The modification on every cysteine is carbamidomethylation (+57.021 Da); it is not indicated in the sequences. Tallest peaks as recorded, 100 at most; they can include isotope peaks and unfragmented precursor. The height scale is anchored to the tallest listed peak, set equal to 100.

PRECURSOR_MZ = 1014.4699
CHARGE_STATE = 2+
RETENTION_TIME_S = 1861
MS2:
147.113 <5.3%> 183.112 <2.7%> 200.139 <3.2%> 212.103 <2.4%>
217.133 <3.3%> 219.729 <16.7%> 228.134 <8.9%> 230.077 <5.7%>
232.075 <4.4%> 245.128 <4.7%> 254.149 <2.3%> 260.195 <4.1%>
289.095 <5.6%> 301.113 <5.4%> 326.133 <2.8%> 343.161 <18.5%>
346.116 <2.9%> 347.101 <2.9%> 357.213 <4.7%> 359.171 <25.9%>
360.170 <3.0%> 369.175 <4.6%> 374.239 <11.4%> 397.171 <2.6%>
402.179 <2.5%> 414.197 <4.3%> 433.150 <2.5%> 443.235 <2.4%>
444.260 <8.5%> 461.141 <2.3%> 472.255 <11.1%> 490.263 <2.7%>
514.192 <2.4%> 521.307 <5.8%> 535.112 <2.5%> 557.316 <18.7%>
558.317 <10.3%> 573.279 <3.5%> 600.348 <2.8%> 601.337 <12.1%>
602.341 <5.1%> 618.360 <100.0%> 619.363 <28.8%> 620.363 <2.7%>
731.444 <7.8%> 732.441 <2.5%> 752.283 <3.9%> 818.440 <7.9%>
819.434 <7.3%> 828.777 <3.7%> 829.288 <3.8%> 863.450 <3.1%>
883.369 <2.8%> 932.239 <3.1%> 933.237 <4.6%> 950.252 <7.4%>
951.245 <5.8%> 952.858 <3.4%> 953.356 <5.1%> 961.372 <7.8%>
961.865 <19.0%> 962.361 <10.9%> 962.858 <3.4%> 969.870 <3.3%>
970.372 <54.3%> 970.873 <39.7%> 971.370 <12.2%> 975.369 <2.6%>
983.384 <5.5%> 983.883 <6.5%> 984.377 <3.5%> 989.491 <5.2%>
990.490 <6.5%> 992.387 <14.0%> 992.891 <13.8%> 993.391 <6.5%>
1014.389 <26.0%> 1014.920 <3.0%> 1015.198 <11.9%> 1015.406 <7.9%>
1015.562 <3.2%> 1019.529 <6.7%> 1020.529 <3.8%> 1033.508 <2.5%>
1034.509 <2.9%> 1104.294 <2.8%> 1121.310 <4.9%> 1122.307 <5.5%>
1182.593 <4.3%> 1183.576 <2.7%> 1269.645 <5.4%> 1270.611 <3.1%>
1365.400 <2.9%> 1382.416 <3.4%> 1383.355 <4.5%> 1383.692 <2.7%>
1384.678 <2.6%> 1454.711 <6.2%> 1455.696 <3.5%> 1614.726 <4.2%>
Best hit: LNDACANSYCQIPFNLK, very high
Modifications: only the fixed ones
Mass error: +0.6 ppm
Bonds covered: 12 of 16
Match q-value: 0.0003
Precursor neutral mass: 2026.925 Da
Fragment ions: 618.360 [y5] | 619.363 [y5 iso1] | 359.171 [internal-PFN] | 343.161 [b3] | 601.337 [y5-NH3] | 374.239 [y3] | 472.255 [internal-IPFN] | 228.134 [b2] | 731.444 [y6] | 1019.529 [y8] | 1454.711 [y12] | 521.307 [y4] | 301.113 [internal-NDA] | 147.113 [y1] | 602.341 [y5-NH3 iso1] | 357.213 [y3-NH3] | 414.197 [b4] | 1182.593 [y9] | 1614.726 [y13] | 260.195 [y2] | 1020.529 [y8 iso1] | 200.139 [a2] | 346.116 [internal-CAN] | 347.101 [internal-DAC] | 326.133 [b3-NH3] | 620.363 [y5 iso2] | 397.171 [b4-NH3] | 433.150 [internal-CANS] | 402.179 [internal-CQI] | 732.441 [y6 iso1] | 461.141 [internal-NDAC]

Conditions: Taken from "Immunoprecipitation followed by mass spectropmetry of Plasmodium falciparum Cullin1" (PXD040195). Biological source: Plasmodium falciparum 3D7. Experimental condition: material: parasite lysate (asexual erythrocytic stages); genotype: GFP-expressing control; treatment: GFP-Trap immunoprecipitation; time: asynchronous culture; medium: RPMI 1640-albumax with human erythrocytes; extract: GFP-Trap eluate, in-gel tryptic digest. Digest: trypsin. Spectra were acquired by HCD fragmentation; the instrument was Q Exactive HF.